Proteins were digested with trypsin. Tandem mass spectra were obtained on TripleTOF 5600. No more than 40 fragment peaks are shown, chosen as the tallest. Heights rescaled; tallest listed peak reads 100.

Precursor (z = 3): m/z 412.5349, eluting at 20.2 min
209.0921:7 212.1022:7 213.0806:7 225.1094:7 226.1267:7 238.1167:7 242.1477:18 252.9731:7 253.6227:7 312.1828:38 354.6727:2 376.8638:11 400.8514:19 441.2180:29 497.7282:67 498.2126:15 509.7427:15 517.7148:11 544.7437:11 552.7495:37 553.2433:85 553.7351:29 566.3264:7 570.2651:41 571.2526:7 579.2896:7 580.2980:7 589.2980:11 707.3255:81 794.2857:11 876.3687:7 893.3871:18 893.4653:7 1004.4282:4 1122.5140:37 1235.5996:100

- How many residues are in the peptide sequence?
  9 residues in total.

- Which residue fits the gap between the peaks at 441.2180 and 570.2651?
  gap=129.0471; residue=glutamate (E); residue mass=129.0426

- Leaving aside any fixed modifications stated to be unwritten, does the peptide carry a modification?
  Nope.

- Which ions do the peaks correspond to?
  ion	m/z
y2 +HR	312.1828
y3 +E	441.2180
y4 +E	570.2651
y5 +H	707.3255
y6 +W	893.3871
y7^2 +T	497.7282
y8 +Q	1122.5140
b2 +IQ	242.1477
y4-NH3	553.2433
y6-NH3	876.3687
y8-H2O^2	552.7495
p	1235.5996

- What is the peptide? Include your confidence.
  - IQTWHEEHR (almost certain)